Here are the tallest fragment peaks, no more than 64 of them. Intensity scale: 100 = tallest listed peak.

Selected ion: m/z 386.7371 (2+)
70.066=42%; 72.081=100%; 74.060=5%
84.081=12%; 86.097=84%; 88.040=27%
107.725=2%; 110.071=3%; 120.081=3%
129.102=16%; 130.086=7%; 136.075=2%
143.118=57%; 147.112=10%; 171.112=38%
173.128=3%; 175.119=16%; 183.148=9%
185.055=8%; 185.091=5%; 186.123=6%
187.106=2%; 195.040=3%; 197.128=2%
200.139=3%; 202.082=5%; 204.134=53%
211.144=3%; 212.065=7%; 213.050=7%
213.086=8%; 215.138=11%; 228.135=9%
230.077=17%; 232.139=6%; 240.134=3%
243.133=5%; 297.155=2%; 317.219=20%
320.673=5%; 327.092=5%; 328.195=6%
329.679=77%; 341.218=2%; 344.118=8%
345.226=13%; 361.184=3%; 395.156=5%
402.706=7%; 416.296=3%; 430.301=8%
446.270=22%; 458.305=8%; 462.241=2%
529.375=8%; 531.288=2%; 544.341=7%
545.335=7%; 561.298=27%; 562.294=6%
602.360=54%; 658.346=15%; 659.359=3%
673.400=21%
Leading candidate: VAGSIIGR (confident, 99%)
Modifications: none
Precursor error: -0.8 ppm
Residues the ladder does not order: none
Fragment ions:
Imm-V 72.081
Imm-L/I 86.097
a2+ 143.118
b2+ 171.112
y1+ 175.119
a3+ 200.139
b3+ 228.135
y2+ 232.139
b4-H2O+ 297.155
y3-NH3+ 328.195
y3+ 345.226
y4+ 458.305
y5+ 545.335
y6+ 602.360
y7+ 673.400
Apparently also in the isolation window: DNNLLGK/2 at m/z 387.21, with y1+ 147.112, y2+ 204.134, b2+ 230.077, y3+ 317.219, b3+ 344.118, y4+ 430.301, y5+ 544.341

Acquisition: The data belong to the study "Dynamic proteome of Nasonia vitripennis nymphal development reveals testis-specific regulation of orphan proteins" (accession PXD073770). The origin of the sample is Nasonia vitripennis. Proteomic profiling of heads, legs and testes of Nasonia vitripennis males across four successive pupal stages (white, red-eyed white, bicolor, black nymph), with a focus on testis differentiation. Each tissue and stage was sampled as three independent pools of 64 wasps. Enzymatic digestion was performed using trypsin. The mass spectrometer was Q Exactive HF.